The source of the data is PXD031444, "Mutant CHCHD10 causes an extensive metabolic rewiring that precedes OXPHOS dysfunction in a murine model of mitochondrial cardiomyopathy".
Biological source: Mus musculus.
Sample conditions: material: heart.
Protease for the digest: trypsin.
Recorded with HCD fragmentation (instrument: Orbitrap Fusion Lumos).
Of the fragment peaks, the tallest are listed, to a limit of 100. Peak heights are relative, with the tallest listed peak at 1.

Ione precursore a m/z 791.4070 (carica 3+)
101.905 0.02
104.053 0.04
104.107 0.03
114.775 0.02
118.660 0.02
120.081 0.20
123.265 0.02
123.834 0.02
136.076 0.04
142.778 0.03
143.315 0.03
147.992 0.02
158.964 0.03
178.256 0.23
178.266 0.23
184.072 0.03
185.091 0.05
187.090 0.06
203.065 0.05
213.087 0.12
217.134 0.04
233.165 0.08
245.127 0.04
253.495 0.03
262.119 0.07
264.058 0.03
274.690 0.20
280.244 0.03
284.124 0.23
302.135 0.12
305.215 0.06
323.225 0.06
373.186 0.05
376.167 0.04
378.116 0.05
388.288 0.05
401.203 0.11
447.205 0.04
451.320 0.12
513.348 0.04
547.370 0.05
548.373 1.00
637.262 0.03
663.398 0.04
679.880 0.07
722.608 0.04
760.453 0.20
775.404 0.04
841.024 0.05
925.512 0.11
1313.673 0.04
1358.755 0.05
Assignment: DSVVLNFNPFM(ox)AFNPDPK(tmtpro), 85% or DSVVLNFNP(ox)FMAFNPDPK(tmtpro), 5%
Too few site-determining ions to place the modification firmly.
Monoisotopic mass: 2371.1843 Da
Mass error: +6.3 ppm
Cleavages seen: 8 of 17
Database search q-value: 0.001
Protein: Carnitine O-palmitoyltransferase 2, mitochondrial (Cpt2, P52825)
Residues: 125-142
Protein's organism: Mus musculus
Stretches of unproven order: D1-S2, L5-F7, N8-N14
Ion assignments for the first candidate: y1 451.320 | y2 548.373 | y2^2 274.690 | y3 663.398 | y4 760.453 | b2 203.065 | b3 302.135 | b4 401.203 | b7 775.404 | b3-H2O 284.124 | int PD-CO 185.091 | int PD 213.087 | int PF-CO 217.134 | int PF 245.127 | int NF 262.119 | immonium M 104.053 | immonium F 120.081 | whole tag 305.215